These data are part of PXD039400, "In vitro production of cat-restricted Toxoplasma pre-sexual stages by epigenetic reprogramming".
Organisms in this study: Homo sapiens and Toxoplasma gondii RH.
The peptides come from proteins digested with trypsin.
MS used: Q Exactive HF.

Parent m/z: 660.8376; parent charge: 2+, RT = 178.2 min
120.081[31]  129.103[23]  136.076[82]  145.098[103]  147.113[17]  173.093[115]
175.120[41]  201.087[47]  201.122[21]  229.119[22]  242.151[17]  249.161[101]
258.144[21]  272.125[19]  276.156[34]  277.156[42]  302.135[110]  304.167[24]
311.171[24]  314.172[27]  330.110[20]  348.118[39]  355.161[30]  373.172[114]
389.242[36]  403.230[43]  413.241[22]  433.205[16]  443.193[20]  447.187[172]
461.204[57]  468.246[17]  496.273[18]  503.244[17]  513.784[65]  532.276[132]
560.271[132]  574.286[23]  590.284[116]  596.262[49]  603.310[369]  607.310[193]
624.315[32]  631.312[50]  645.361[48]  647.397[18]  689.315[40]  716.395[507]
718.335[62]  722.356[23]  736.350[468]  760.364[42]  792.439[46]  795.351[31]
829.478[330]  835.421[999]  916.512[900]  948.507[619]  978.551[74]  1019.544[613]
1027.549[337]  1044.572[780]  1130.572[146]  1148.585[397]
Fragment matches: y1 (147.113); y2 (276.156); y3 (389.242); y4 (607.310); y5 (736.350); y6 (835.421); y7 (948.507); y8 (1019.544); y9 (1148.585); b2 (173.093); b3 (302.135); b4 (373.172); y1-H2O (129.103); y2-H2O (258.144); y4-NH3 (590.284); y9-H2O (1130.572); b4-H2O (355.161); b5-H2O (468.246); a2 (145.098); internal AE (201.087); internal VE-CO (201.122); internal VE (229.119); internal AEA (272.125); internal EAI (314.172); internal EW(+31.99)-H2O (330.110); internal EW(+31.99) (348.118); internal EAIV (413.241); internal EW(+31.99)I-H2O (443.193); internal VEW(+31.99) (447.187); internal EW(+31.99)I (461.204); internal IVEW(+31.99) (560.271)
Possible identities:
1. TAEAIVEW(+31.99)IEK	90%
Mods: dioxidation on W8
Calculated monoisotopic mass: 1319.6609 Da
Precursor error: -0.2 ppm
Backbone bonds with an ion: 9 of 10
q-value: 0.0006
Precursor neutral mass: 1319.661 Da
Order not shown by the fragments: T1-A2